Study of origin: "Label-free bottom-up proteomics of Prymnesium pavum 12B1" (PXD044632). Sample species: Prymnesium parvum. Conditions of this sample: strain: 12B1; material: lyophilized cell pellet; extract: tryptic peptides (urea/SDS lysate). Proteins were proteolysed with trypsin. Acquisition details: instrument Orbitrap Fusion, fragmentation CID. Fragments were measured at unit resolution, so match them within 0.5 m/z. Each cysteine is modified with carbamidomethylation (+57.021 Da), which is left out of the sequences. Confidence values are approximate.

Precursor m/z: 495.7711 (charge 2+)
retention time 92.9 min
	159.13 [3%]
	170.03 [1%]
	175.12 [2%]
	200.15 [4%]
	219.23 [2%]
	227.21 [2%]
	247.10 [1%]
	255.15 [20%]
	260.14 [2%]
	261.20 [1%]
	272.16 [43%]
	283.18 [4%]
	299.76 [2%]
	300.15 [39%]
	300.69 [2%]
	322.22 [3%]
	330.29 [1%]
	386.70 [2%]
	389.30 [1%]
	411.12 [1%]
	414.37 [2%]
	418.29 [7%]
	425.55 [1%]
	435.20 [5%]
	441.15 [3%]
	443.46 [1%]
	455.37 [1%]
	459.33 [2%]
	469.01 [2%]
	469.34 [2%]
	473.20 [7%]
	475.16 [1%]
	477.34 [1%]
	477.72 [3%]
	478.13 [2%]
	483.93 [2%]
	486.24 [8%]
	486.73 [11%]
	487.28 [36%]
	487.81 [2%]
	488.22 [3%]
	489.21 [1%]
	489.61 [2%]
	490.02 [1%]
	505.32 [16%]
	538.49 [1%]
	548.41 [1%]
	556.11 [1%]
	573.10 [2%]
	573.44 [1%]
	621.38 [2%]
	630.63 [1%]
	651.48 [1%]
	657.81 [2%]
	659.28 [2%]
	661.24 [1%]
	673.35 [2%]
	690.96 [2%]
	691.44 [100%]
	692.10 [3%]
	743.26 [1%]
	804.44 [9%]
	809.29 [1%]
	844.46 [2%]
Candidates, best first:
* WLWSGTIK - confident
Mods: none; Chemical formula: C49H71N11O11; Calculated mass: 989.5335 Da; Intensity explained: 61%; Cleavages seen: 5 of 7; Protein: NECAP PHear domain-containing protein (AB1Y20_017755, A0AB34JM47); Location: 42-49; Order not shown by the fragments: G5-T6, I7-K8
Assigned peaks: {"y2": 260.14, "a2": 272.16, "b2-NH3": 283.18, "b2": 300.15, "y4": 418.29, "b3": 486.24, "precursor-H2O(2+)": 486.73, "y5": 505.32, "y6": 691.44, "y7": 804.44}